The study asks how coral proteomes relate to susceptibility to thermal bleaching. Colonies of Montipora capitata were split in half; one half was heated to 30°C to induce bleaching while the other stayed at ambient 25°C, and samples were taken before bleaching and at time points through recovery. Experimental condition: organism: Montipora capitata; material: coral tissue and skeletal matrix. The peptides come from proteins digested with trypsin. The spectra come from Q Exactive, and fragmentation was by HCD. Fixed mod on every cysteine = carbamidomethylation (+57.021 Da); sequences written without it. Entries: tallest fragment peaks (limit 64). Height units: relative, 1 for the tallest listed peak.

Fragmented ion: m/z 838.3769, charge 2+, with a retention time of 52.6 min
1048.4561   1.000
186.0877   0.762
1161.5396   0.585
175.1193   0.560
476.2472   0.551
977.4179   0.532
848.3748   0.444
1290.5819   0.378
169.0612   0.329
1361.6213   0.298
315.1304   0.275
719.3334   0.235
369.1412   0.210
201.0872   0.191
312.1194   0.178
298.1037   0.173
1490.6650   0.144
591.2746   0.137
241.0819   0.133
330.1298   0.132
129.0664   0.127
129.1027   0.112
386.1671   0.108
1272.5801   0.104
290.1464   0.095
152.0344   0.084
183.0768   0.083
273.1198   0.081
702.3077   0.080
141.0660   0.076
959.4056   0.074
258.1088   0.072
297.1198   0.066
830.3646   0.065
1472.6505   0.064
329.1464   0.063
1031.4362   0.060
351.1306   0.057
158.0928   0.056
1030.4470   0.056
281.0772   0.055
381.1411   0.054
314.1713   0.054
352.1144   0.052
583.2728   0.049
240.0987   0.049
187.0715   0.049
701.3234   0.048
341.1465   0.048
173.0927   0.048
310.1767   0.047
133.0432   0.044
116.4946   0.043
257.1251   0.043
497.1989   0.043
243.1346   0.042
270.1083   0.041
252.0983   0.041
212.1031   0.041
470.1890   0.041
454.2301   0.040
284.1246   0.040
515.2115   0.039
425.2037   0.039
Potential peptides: {"GQEAELAEEQDSVDR": 0.99}
Molecular formula: C66H106N20O31
Calculated mass: 1674.7333 Da
Error: +3.6 ppm
Matched intensity: 86%
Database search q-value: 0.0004
Observed mass: 1674.739 Da
Ions assigned: [(1048.4561, "y9"), (186.0877, "b2"), (1161.5396, "y10"), (175.1193, "y1"), (476.2472, "y4"), (977.4179, "y8"), (848.3748, "y7"), (1290.5819, "y11"), (169.0612, "b2-NH3"), (1361.6213, "y12"), (315.1304, "b3"), (719.3334, "y6"), (369.1412, "b4-NH3"), (201.0872, "int. EA"), (312.1194, "int. EAE-H2O"), (298.1037, "b3-NH3"), (1490.6650, "y13"), (591.2746, "y5"), (330.1298, "int. EAE"), (386.1671, "b4"), (1272.5801, "y11-H2O"), (290.1464, "y2"), (183.0768, "int. EA-H2O"), (273.1198, "y2-NH3"), (702.3077, "y6-NH3"), (959.4056, "y8-H2O"), (258.1088, "int. QE"), (297.1198, "b3-H2O"), (830.3646, "y7-H2O"), (1472.6505, "y13-H2O"), (329.1464, "int. QEA"), (1031.4362, "y9-NH3"), (158.0928, "a2"), (1030.4470, "y9-H2O"), (314.1713, "int. AEL"), (240.0987, "int. QE-H2O"), (701.3234, "y6-H2O"), (173.0927, "int. EA-CO"), (497.1989, "b5-H2O"), (243.1346, "int. EL"), (515.2115, "b5")]